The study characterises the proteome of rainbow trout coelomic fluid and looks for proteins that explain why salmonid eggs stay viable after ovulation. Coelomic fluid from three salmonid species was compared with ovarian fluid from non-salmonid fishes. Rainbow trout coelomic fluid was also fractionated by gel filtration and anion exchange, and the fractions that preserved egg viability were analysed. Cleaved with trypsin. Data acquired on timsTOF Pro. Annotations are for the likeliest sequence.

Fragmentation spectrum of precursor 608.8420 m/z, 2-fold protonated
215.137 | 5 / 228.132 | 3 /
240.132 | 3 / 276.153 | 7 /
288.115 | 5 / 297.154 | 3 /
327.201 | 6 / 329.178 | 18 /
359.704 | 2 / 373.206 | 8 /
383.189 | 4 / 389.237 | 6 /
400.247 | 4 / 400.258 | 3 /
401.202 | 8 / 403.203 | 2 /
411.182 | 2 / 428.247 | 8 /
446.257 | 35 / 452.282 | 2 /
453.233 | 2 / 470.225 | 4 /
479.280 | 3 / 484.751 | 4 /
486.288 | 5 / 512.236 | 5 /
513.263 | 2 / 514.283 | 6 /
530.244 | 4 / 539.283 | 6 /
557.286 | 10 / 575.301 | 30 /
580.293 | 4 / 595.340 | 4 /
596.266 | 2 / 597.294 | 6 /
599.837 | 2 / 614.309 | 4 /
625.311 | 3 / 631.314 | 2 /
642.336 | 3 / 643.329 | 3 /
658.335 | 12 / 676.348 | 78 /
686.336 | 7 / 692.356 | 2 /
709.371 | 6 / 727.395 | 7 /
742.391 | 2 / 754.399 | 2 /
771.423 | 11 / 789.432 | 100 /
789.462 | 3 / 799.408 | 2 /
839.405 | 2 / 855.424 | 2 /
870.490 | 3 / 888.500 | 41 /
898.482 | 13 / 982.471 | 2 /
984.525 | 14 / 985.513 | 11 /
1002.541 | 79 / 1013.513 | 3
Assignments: 276.153: y2 +EK, 389.237: y3 +L, 446.257: y4 +G, 575.301: y5 +E, 676.348: y6 +T, 789.432: y7 +L, 888.500: y8 +V, 1002.541: y9 +N, 215.137: b2 +TL, 329.178: b3 +N, 428.247: b4 +V, 771.423: b7 +LTE, 557.286: y5-H2O, 658.335: y6-H2O, 870.490: y8-H2O, 984.525: y9-H2O, 985.513: y9-NH3, 754.399: b7-NH3, 599.837: p-H2O++, 228.132: internal LN, 288.115: internal TEG, 327.201: internal LNV, 401.202: internal LTEG
Candidate: TLNVLTEGLEK
Certainty: 0.99
Runners-up: n/a
Molecular formula: C53H93N13O19
Share of listed intensity explained: 76%
Bond coverage: 8 of 10
From protein: Complement C4B (Chido/Rodgers blood group) (c4b, A0A8D0CMF4)